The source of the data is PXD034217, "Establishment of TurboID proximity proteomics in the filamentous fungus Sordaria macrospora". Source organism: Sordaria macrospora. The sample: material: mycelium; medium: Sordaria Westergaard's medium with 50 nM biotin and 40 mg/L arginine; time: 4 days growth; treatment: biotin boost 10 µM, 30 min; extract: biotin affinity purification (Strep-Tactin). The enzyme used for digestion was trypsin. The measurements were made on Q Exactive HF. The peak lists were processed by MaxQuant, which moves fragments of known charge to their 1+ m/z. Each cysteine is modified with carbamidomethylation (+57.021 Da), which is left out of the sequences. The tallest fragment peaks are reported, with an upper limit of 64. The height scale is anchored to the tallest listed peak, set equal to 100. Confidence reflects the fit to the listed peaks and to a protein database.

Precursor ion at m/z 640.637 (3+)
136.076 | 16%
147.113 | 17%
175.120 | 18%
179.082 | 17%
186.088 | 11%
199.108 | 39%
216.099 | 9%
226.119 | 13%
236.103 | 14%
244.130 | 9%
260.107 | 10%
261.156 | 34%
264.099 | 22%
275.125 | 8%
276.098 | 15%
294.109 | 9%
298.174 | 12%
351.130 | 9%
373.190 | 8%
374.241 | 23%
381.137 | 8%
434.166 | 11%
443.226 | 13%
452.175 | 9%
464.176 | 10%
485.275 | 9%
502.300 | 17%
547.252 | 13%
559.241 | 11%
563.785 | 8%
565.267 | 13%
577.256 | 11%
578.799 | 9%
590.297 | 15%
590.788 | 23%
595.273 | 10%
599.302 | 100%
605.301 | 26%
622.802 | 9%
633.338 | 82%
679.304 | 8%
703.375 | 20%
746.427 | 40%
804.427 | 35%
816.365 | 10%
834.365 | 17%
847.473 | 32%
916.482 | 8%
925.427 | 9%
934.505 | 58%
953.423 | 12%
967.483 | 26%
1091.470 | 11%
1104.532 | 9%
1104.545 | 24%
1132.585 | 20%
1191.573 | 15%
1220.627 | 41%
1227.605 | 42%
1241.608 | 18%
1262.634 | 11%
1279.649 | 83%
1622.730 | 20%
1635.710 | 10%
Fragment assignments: y1 +R at 175.120 | y7 at 703.375 | y8 +T at 804.427 | y9 +Y at 967.483 | y10 +H at 1104.545 | y11 +H at 1241.608 | y14 +EDH at 1622.730 | b2 +(+27.99)-GL at 199.108 | b3 +V at 298.174 | b6 +EDH at 679.304 | b7 +H at 816.365 | b8 +H at 953.423 | a8 at 925.427 | immonium Y at 136.076
Rank 1: (+27.99)-GLVEDHHHYTGSELAAR
Reliability: good
Other possibilities: none close
Modifications: formylation on the N-terminus; Elemental formula: C82H122N26O28; Monoisotopic mass: 1918.8922 Da; Share of listed intensity explained: 20%; Bond coverage: 8 of 16; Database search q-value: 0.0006; Source protein: Glutamate synthase [NADH] (SMACR_02431, A0A8S8ZNE8); Protein positions: 1515-1531; Taxon: Sordaria macrospora; Neutral mass: 1918.889 Da